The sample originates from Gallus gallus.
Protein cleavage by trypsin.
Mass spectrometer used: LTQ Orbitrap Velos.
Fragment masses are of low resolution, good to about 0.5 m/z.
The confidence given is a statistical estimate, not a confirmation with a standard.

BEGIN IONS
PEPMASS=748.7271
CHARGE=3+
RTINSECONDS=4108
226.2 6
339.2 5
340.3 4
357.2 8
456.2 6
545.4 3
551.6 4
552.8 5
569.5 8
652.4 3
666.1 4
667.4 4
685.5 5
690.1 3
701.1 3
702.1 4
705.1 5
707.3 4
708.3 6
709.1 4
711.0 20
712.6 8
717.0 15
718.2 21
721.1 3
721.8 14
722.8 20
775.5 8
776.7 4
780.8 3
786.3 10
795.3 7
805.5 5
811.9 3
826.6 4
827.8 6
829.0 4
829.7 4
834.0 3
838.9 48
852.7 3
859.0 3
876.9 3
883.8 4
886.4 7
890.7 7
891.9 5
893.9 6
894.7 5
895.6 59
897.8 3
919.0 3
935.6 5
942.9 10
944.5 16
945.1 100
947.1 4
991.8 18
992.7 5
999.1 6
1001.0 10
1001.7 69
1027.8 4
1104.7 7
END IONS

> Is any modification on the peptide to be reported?
No.

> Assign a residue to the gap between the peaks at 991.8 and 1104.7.
The distance between the peaks is 112.9, which fits the residue mass of leucine or isoleucine (L/I), 113.1.

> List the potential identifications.
DKIVISQNELLTDDDELKR
Confidence: very high, 99%
Other candidates: nothing close

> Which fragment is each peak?
y4: 545.4
y6: 775.5
y8: 991.8
y9: 1104.7
y16(2+): 944.5
y17(2+): 1001.0
b3: 357.2
b5: 569.5
b9: 1027.8
y12-H2O(2+): 721.8
y13-H2O(2+): 786.3
b5-H2O: 551.6
y6+i: 776.7
y8+i: 992.7

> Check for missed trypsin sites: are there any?
2; cleavage was missed after K2 and K18.

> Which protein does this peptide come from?
Mucin-6 (MUC6, F1NBL0), residues 416 to 434; number of other genes with the same peptide: 2.

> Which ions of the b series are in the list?
b3, b5 and b9.